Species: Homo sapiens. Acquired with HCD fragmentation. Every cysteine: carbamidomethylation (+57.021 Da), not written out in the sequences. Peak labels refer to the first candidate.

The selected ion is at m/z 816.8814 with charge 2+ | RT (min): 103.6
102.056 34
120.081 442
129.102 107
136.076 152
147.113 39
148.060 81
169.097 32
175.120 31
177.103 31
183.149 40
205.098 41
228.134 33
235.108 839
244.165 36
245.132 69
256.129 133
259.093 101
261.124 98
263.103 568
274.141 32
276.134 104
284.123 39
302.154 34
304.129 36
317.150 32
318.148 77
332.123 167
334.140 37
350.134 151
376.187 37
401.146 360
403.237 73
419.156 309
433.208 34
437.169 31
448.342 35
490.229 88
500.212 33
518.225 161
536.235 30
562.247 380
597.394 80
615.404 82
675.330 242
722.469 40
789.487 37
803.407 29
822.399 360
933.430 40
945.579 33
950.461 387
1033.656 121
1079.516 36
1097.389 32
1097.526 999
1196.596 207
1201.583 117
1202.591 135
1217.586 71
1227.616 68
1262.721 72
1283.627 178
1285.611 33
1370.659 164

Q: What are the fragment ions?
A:
1097.526 y_8
235.108 a_2
263.103 b_2
120.081 imm(F)
950.461 y_7
562.247 y_4
822.399 y_6
419.156 b_4-H2O
675.330 y_5
1196.596 y_9
1283.627 y_10
332.123 b_3-H2O
1370.659 y_11
518.225 b_5-H2O
350.134 b_3
256.129 internal-SSV-H2O
276.134 internal-FQ
259.093 y_2-H2O
148.060 y_1
1227.616 b_10
933.430 y_7-NH3
1079.516 y_8-H2O
102.056 imm(E)
274.141 internal-SSV
437.169 b_4
536.235 b_5

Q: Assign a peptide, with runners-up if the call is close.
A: {"DFSSVFQFLREEE": "99%"}

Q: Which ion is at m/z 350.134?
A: The m/z 350.134 peak is b_3, meaning the first 3 residues (DFS), charge 1+.

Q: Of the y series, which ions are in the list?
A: y1, y4, y5, y6, y7, y8, y9, y10 and y11.

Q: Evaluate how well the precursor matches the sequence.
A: The calculated value is m/z 816.8807, and the resulting error is +0.9 ppm.